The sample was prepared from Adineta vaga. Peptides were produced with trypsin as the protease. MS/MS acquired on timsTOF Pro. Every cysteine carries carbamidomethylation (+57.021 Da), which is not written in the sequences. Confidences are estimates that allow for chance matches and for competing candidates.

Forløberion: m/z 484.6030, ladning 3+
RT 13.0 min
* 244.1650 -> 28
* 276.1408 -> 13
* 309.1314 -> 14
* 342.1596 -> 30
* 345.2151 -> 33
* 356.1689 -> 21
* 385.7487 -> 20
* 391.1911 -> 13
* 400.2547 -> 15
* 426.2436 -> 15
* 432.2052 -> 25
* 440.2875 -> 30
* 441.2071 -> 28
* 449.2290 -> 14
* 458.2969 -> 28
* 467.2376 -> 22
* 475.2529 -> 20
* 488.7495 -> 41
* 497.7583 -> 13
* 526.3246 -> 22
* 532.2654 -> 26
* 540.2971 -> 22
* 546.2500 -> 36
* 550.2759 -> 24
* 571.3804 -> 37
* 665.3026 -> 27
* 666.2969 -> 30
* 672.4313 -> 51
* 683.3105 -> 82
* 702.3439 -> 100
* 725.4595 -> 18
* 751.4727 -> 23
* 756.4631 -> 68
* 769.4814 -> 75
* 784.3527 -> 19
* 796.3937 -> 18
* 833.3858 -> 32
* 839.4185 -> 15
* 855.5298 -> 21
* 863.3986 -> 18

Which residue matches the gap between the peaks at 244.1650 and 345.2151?
The match is threonine (T): gap 101.0501, residue mass 101.0477.

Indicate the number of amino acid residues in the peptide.
13 residues in total.

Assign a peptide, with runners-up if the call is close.
HSNKTDPTILTPK (0.99)

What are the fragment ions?
244.1650 y2, 342.1596 b6++, 345.2151 y3, 432.2052 b8-H2O++, 440.2875 y4-H2O, 441.2071 b8++, 449.2290 b4-H2O, 458.2969 y4, 467.2376 b4, 488.7495 b9-H2O++, 497.7583 b9++, 526.3246 int. PTILT, 550.2759 b5-H2O, 571.3804 y5, 665.3026 b6-H2O, 672.4313 y6, 683.3105 b6, 751.4727 y7-H2O, 769.4814 y7, 863.3986 b8-H2O

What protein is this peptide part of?
EF-hand domain-containing protein (EDS130_LOCUS2983, A0A815Y5J9, Adineta ricciae), residues 5 to 17 (shared; other genes: 1).

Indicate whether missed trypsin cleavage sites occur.
1 altogether: after K4.

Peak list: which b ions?
b4, b6, b8 and b9.